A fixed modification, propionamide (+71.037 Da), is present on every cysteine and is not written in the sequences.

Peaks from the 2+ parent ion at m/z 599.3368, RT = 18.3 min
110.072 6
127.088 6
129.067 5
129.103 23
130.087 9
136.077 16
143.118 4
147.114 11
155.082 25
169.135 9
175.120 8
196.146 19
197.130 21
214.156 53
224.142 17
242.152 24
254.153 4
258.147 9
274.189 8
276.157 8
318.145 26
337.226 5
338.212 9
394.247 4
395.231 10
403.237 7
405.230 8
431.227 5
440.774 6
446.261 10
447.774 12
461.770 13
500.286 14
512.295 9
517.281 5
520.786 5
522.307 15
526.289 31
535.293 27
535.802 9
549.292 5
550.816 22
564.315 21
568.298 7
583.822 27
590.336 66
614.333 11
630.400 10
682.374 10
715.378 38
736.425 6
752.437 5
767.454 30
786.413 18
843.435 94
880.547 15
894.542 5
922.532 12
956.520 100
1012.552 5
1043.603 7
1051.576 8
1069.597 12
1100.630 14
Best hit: QIIGATNPEVR (99%)
PTMs: none | Chemical formula: C51H88N16O17 | Calculated mass: 1196.6513 Da | Backbone bonds with an ion: 10 of 10 | Observed mass: 1196.659 Da | Residues whose order the peaks leave open: none
Ions assigned:
- 129.07: int. GA
- 175.12: y1
- 214.16: a2
- 224.14: b2-H2O
- 242.15: b2
- 274.19: y2
- 337.23: b3-H2O
- 338.21: b3-NH3
- 394.25: b4-H2O
- 395.23: b4-NH3
- 403.24: y3
- 500.29: y4
- 590.34: parent-H2O 2+
- 614.33: y5
- 715.38: y6
- 786.41: y7
- 843.44: y8
- 956.52: y9
- 1069.60: y10

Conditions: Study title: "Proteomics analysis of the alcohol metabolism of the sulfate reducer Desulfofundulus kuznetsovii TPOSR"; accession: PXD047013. Species sampled: Desulfofundulus sp. TPOSR. Recorded for this sample: strain: TPOSR (DSM 110707); genome: GCF_011393055.1; material: cells; treatment: lactate (20 mM) as electron donor; time: mid-exponential phase. Proteolytic enzyme: trypsin. Acquired on Orbitrap Exploris 480 with HCD.